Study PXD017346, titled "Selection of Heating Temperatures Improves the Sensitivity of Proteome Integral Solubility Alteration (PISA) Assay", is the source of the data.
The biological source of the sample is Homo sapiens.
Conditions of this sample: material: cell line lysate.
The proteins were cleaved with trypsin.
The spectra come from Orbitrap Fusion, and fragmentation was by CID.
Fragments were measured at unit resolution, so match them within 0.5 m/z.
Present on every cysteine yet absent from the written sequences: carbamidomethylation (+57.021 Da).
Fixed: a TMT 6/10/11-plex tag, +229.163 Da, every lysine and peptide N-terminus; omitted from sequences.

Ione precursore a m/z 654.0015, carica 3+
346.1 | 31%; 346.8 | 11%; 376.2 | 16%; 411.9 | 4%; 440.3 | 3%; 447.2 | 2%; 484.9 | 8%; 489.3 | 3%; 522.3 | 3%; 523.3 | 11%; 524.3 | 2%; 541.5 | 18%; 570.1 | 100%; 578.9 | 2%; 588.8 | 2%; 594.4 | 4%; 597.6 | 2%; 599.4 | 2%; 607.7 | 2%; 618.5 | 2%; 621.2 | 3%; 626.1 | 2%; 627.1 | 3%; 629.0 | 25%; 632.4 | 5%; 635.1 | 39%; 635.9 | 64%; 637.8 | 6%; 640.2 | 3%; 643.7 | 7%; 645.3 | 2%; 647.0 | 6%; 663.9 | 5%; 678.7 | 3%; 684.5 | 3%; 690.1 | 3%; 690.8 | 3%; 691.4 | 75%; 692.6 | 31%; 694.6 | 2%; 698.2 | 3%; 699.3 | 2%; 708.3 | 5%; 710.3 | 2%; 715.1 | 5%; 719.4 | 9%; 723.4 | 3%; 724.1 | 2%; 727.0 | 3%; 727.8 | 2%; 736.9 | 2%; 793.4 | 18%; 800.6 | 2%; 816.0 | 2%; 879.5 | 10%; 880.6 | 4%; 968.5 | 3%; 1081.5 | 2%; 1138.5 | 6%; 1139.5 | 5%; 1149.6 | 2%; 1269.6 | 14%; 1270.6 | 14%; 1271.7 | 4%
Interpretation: CASCPYLGMPAFK
Estimated confidence: 0.99
PTMs: only the fixed ones
Chemical formula: C82[13C]8H140N18[15N]2O22S3
Theoretical neutral mass: 1958.9822 Da
Mass error: +0.2 ppm
Bonds covered: 8 of 12
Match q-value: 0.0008
Protein: Anamorsin (CIAPIN1, Q6FI81)
Protein positions: 285-297
Fragment assignments: 376.2 = y1 | 523.3 = y2 | 594.4 = y3 | 691.4 = y4 | 411.9 = y5^2 | 879.5 = y6 | 440.3 = y6^2 | 708.3 = b4 | 968.5 = b6 | 484.9 = b6^2 | 1081.5 = b7 | 541.5 = b7^2 | 1138.5 = b8 | 570.1 = b8^2 | 1269.6 = b9 | 635.1 = b9^2 | 719.4 = b11^2 | 710.3 = b11-H2O^2 | 524.3 = y2 isotope | 692.6 = y4 isotope | 880.6 = y6 isotope | 1139.5 = b8 isotope